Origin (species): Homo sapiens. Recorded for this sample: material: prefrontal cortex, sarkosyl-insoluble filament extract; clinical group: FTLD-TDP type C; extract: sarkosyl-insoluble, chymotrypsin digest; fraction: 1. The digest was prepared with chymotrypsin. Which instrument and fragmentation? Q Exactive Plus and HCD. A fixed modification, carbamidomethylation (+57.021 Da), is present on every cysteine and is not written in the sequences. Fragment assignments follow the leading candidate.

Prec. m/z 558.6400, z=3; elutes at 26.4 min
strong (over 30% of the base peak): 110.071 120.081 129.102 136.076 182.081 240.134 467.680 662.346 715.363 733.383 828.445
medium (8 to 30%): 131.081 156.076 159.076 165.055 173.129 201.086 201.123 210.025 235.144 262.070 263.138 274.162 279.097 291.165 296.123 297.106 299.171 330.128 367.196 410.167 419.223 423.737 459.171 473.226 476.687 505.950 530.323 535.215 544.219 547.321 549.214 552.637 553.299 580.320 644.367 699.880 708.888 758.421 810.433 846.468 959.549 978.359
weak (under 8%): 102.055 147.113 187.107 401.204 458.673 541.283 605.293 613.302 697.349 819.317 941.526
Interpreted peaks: 147.113 [y1 +K], 291.165 [y3 +SG], 419.223 [y4 +Q], 547.321 [y5 +K], 274.162 [y5^2], 662.346 [y6 +D], 733.383 [y7 +A], 367.196 [y7^2], 846.468 [y8 +I], 423.737 [y8^2], 959.549 [y9 +I], 580.320 [y11^2 +AE], 644.367 [y12^2 +K], 708.888 [y13^2 +E], 758.421 [y14^2 +V], 505.950 [y14^3], 159.076 [b2 +GT], 715.363 [b7], 828.445 [b8 +I], 941.526 [b9 +I], 129.102 [y1-H2O], 187.107 [y2-NH3], 699.880 [y13-H2O^2], 240.134 [b3-H2O], 697.349 [b7-H2O], 810.433 [b8-H2O], 131.081 [a2], 552.637 [parent-H2O^3], 173.129 [int TV-CO], 201.086 [int AE], 201.123 [int TV], 102.055 [immonium E]
Possible identities:
* GTVEKAEIIADKQSGK | 0.99
PTMs: none | Mass error: -0.8 ppm | Intensity explained: 55% | Bonds covered: 12 of 15 | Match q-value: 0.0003 | Organism: Homo sapiens | Cleavage: one end was not made by the enzyme | Order taken from the database: G1-T2, A6-E7, S14-G15